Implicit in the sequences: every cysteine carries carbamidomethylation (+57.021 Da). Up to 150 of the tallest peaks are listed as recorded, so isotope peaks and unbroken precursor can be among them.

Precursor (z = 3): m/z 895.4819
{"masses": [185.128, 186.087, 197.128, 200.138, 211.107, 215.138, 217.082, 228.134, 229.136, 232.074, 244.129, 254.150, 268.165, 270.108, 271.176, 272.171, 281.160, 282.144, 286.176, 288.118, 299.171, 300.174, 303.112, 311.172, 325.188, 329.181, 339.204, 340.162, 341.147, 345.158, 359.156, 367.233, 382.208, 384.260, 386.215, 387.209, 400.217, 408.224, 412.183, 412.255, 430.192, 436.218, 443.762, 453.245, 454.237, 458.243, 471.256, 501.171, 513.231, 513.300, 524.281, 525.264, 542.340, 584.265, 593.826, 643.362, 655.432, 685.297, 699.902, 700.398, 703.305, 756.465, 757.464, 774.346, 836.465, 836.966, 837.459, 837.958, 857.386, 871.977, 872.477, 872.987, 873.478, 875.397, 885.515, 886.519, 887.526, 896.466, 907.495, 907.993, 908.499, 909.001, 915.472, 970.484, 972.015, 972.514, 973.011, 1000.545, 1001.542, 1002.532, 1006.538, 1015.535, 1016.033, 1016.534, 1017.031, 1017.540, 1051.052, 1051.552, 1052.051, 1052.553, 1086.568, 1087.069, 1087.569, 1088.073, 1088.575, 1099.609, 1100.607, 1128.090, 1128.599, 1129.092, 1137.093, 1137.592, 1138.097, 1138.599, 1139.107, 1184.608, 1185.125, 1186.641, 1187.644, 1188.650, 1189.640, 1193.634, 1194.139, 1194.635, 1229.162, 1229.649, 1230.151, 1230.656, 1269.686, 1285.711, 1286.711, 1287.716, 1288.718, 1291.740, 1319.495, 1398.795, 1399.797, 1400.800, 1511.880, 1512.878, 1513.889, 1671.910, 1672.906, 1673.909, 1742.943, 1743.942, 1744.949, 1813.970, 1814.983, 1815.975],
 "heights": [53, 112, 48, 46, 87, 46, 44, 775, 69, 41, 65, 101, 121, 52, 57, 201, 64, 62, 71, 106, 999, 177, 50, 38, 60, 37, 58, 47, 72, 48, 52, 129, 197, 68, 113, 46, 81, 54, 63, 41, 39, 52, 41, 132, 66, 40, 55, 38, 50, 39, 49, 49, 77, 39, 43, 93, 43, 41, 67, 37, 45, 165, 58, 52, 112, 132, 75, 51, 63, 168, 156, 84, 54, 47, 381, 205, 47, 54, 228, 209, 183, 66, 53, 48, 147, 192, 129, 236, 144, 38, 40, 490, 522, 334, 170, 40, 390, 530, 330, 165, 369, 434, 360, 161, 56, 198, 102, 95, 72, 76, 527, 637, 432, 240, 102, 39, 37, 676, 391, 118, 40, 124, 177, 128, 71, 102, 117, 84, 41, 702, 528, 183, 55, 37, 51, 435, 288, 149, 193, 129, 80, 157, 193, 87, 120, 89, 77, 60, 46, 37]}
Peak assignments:
y2+ +PR	272.171
y3+ +N	386.215
y4+ +K[+28.0313]	542.340
y6+ +TI	756.465
y7+ +E	885.515
y8+ +D	1000.545
y9+ +V	1099.609
y10+ +S	1186.641
y10++	593.826
y11+ +V	1285.711
y11++	643.362
y12+ +I	1398.795
y12++	699.902
y13+ +L	1511.880
y14+ +C	1671.910
y14++	836.465
y15+ +A	1742.943
y15++	871.977
y16+ +A	1813.970
y16++	907.495
y17++ +E	972.015
y18++ +S	1015.535
y19++ +A	1051.052
y20++ +A	1086.568
y21++ +T	1137.093
y22++ +L	1193.634
y23++ +A	1229.162
b2+ +IN	228.134
b3+ +A	299.171
b4+ +L	412.255
b5+ +T	513.300
y21-H2O++	1128.090
y22-NH3++	1185.125
b2-NH3+	211.107
b3-H2O+	281.160
b3-NH3+	282.144
a2+	200.138
a3+	271.176
a4+	384.260
int(AL)	185.128
int(NA)	186.087
int(LT-H2O)	197.128
int(LT)	215.138
int(SE)	217.082
int(AC)	232.074
int(TAA)	244.129
int(ALT-H2O)	268.165
int(ASE-H2O)	270.108
int(ALT)	286.176
int(ASE)	288.118
int(AAC)	303.112
int(ACL)	345.158
int(AASE)	359.156
int(CLI)	387.209
int(NALT)	400.217
int(ACLI)	458.243
b2+ isotope	229.136
b3+ isotope	300.174
y12++ isotope	700.398
y6+ isotope	757.464
y14++ isotope	836.966
y15++ isotope	872.477
y7+ isotope	886.519
y7+ 2nd isotope	887.526
y16++ isotope	907.993
y16++ 2nd isotope	908.499
y16++ 3rd isotope	909.001
y17++ isotope	972.514
y17++ 2nd isotope	973.011
y8+ isotope	1001.542
y18++ isotope	1016.033
y18++ 2nd isotope	1016.534
y18++ 3rd isotope	1017.031
y19++ isotope	1051.552
y19++ 2nd isotope	1052.051
y19++ 3rd isotope	1052.553
y20++ isotope	1087.069
y20++ 2nd isotope	1087.569
y20++ 3rd isotope	1088.073
y9+ isotope	1100.607
y21-H2O++ isotope	1128.599
y21-H2O++ 2nd isotope	1129.092
y21++ isotope	1137.592
y21++ 2nd isotope	1138.097
y21++ 3rd isotope	1138.599
y10+ isotope	1187.644
y10+ 2nd isotope	1188.650
y22++ isotope	1194.139
y22++ 2nd isotope	1194.635
y11+ isotope	1286.711
y11+ 2nd isotope	1287.716
y11+ 3rd isotope	1288.718
y12+ isotope	1399.797
y12+ 2nd isotope	1400.800
y13+ isotope	1512.878
y13+ 2nd isotope	1513.889
y14+ isotope	1672.906
y14+ 2nd isotope	1673.909
y15+ isotope	1743.942
y15+ 2nd isotope	1744.949
y16+ isotope	1814.983
y16+ 2nd isotope	1815.975
Interpretation: INALTAASEAACLIVSVDETIK[+28.0313]NPR (0.90)
Chemical formula: C115H198N32O39S
Calculated mass: 2683.4215 Da
Backbone bonds with an ion: 21 of 24
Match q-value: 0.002

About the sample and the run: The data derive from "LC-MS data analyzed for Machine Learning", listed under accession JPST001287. Species: Mus musculus. The proteins underwent trypsin digestion. Analysis was carried out on Q Exactive.